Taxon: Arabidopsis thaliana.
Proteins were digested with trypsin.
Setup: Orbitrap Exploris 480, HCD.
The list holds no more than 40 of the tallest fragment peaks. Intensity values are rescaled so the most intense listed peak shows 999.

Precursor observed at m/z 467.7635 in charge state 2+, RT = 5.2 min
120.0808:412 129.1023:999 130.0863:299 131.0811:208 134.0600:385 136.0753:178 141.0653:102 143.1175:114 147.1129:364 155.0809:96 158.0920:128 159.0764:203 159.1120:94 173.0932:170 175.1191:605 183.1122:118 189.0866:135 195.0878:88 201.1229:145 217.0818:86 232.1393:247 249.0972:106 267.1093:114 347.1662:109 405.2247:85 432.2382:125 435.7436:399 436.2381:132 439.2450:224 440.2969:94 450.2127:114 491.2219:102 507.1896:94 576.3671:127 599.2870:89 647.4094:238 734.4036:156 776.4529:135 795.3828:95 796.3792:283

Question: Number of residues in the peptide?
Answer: 9 residues long.

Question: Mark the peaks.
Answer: y1 = 147.1129; y5 = 576.3671; y6 = 647.4094; y7 = 776.4529; b2 = 159.0764; y1-H2O = 129.1023; y1-NH3 = 130.0863; b2-H2O = 141.0653; a2 = 131.0811

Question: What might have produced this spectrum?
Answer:
#1 ASEATSLKK - near certain, 99%

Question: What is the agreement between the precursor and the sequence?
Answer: By calculation the m/z is 467.7638, which means an error of -0.7 ppm.

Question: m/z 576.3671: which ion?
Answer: The ion y5 gives the peak at m/z 576.3671; it corresponds to the last 5 residues (TSLKK), charge 1+.